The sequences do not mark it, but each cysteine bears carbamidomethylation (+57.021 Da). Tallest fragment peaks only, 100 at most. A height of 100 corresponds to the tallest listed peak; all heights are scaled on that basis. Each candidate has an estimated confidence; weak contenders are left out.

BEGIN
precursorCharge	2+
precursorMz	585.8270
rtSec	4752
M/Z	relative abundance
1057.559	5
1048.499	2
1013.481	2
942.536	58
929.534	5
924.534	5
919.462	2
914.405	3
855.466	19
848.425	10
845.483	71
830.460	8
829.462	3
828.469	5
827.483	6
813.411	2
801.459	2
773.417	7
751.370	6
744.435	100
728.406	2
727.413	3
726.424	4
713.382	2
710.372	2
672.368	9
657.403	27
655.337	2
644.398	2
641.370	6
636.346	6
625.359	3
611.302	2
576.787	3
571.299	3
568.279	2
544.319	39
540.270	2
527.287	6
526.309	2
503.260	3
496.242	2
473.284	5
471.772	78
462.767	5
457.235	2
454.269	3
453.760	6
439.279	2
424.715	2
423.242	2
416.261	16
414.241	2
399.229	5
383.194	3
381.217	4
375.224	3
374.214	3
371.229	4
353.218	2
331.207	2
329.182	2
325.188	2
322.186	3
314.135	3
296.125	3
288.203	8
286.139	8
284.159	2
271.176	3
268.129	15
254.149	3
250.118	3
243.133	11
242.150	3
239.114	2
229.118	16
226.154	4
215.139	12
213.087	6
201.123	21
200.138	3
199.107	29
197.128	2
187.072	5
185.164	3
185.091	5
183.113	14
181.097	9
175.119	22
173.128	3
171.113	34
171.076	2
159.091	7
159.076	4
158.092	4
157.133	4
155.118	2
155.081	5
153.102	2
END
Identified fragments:
  175.119 y1 +R
  288.203 y2 +L
  416.261 y3 +Q
  544.319 y4 +Q
  657.403 y5 +L
  744.435 y6 +S
  845.483 y7 +T
  423.242 y7^2+
  942.536 y8 +P
  471.772 y8^2+
  1057.559 y9 +D
  229.118 b2 +LD
  158.092 y1-NH3
  271.176 y2-NH3
  526.309 y4-H2O
  726.424 y6-H2O
  727.413 y6-NH3
  414.241 y7-H2O^2+
  462.767 y8-H2O^2+
  496.242 b5-H2O
  201.123 a2
  171.113 PT-CO internal
  181.097 PT-H2O internal
  185.091 DP-CO internal
  199.107 PT internal
  213.087 DP internal
  242.150 LQ internal
  268.129 PTS-H2O internal
  286.139 PTS internal
  296.125 DPT-H2O internal
  314.135 DPT internal
  329.182 SLQ internal
  655.337 PTSLQQ internal
Candidate: LDPTSLQQLR (prob. 0.99)
Modifications: none | Monoisotopic mass: 1169.6404 Da | Protein's organism: Ruegeria pomeroyi | Precursor neutral mass: 1169.639 Da | Residues the ladder does not order: none
Probably co-isolated: VLEDPGVEAPDYVAQR, charge 3, m/z 586.63; its peaks: y3 374.214, y4 473.284, b6 611.302, y5 636.346, b7 710.372, y6 751.370, y7 848.425, y8 919.462, y9 1048.499

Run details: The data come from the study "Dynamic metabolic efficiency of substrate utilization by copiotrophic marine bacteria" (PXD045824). The study covers Alteromonas macleodii and Ruegeria pomeroyi DSS-3. Recorded for this sample: strain: DSS-3; material: cells; medium: acetate. The digesting enzyme was trypsin. Spectra were acquired on Orbitrap Fusion.